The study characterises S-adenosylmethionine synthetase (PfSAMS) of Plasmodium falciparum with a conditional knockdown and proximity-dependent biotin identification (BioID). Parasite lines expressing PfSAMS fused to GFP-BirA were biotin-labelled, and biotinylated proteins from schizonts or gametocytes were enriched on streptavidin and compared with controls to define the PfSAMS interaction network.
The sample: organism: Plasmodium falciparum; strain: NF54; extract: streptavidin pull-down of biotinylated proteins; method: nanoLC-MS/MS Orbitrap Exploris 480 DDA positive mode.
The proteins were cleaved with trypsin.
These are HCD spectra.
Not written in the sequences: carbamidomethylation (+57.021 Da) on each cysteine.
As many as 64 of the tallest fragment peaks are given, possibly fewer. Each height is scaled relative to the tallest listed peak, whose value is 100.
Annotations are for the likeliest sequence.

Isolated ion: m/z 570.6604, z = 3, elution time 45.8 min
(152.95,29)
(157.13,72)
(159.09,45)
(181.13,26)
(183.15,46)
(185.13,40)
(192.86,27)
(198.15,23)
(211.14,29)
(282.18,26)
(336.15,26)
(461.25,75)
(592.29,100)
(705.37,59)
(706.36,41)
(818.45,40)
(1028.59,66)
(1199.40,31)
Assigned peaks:
- 592.29: y5
- 461.25: y4
- 157.13: a2
- 1028.59: y9
- 705.37: y6
- 183.15: internal PL-CO
- 185.13: b2
- 211.14: internal PL
- 282.18: internal PLA
Ranking:
1) AIESPLAPILIMATNR (0.90)
Calculated mass: 1708.9546 Da; Mass error: +2.8 ppm; Intensity explained: 64%; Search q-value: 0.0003